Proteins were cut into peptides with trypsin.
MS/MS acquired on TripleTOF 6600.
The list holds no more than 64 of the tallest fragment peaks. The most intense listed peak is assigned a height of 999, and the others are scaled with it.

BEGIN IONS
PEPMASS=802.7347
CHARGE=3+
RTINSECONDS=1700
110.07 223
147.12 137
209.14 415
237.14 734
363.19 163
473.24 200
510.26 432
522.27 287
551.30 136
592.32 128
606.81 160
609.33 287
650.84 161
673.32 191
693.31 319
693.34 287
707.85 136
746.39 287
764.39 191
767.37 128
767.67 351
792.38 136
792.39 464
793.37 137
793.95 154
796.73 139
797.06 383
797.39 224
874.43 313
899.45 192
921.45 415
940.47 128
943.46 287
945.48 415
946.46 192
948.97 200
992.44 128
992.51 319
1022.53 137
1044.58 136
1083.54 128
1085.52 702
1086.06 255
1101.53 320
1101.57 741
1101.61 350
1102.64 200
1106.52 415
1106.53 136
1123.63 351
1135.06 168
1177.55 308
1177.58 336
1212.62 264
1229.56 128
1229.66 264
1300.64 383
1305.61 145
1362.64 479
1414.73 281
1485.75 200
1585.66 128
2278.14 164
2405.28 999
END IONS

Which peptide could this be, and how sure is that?
#1 HVGDLGNVEANAQGVAQHVFTDK (99%)

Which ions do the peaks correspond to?
147.12: y1+
363.19: y3+
510.26: y4+
609.33: y5+
746.39: y6+
874.43: y7+
945.48: y8+
473.24: y8++
1101.57: y10+
551.30: y10++
650.84: y12++
1414.73: y13+
707.85: y13++
1485.75: y14+
1085.52: y21++
1135.06: y22++
237.14: b2+
522.27: b5+
693.34: b7+
792.39: b8+
921.45: b9+
1106.52: b11+
1177.55: b12+
1305.61: b13+
1362.64: b14+
899.45: b18++
948.97: b19++
1083.54: y10-H2O+
1212.62: y11-NH3+
606.81: y11-NH3++
673.32: b14-NH3++
940.47: b19-NH3++
209.14: a2+
796.73: p-H2O+++
797.06: p-NH3+++
110.07: Imm-H

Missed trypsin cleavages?
No missed sites.

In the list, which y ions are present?
y1, y3, y4, y5, y6, y7, y8, y10, y12, y13, y14, y21 and y22.

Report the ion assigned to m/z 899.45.
The signal at m/z 899.45 is annotated b18++: the first 18 residues (HVGDLGNVEANAQGVAQH), charge 2+.

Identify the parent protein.
Superoxide dismutase [Cu-Zn] (T265_08952, A0A075A6N0), residues 234 to 256 (shared; other genes: 1).